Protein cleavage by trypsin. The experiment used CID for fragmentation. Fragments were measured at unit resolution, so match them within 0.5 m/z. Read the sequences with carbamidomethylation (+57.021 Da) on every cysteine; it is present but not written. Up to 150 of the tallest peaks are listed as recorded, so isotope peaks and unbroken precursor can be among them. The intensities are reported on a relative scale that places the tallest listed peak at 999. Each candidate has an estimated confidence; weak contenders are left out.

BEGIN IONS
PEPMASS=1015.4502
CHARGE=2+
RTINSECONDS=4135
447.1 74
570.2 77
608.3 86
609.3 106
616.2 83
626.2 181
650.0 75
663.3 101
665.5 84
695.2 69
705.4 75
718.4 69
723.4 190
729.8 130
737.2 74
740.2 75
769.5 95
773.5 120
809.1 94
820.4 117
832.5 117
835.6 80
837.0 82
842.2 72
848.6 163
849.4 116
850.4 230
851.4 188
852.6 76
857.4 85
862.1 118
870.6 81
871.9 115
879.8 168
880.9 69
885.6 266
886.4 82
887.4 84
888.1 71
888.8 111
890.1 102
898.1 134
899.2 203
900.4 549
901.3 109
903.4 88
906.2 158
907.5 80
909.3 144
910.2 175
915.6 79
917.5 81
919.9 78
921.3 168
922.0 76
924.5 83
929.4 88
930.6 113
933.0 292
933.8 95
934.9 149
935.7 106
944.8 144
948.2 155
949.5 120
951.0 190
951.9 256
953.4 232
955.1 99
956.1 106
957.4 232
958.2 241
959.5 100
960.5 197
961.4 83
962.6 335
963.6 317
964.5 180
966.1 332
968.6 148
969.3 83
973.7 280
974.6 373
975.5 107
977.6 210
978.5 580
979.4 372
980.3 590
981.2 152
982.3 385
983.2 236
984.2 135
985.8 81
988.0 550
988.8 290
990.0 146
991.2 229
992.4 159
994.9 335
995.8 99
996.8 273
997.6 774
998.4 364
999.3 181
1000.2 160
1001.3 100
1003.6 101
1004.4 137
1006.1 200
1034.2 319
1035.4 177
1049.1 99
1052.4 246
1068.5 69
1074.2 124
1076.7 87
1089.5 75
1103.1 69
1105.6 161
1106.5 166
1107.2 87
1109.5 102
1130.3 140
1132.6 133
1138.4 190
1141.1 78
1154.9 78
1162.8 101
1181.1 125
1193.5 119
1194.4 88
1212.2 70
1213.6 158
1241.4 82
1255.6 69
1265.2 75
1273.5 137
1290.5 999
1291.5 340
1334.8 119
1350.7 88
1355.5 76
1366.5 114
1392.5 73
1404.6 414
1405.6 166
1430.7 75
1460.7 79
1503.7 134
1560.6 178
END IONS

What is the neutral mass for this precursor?
Neutral mass = 2 × (m/z − 1.00728) = 2028.886 Da.

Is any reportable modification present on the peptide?
Nope.

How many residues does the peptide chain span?
19 residues in total.

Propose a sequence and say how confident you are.
- TMFFVNPSGAGPFDDNGEK [confident]

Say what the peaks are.
y4 (447.1); y8 (921.3); y9 (978.5); y11 (1106.5); y12 (1193.5); y13 (1290.5); y14 (1404.6); y15 (1503.7); b5 (626.2); b6 (740.2); b8 (924.5); b10 (1052.4); b11 (1109.5); y11-NH3 (1089.5); b5-H2O (608.3); b6-NH3 (723.4); b7-NH3 (820.4); b8-NH3 (907.5); y9 isotope (979.4); y12 isotope (1194.4); y13 isotope (1291.5); y14 isotope (1405.6)

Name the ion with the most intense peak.
The peak at m/z 1290.5 is assigned to y13, which represents the last 13 residues (PSGAGPFDDNGEK), charge 1+.

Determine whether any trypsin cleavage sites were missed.
No site was missed.

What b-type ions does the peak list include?
b5, b6, b8, b10 and b11.

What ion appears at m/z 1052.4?
The peak at m/z 1052.4 is the ion b10, which here means the first 10 residues (TMFFVNPSGA), charge 1+.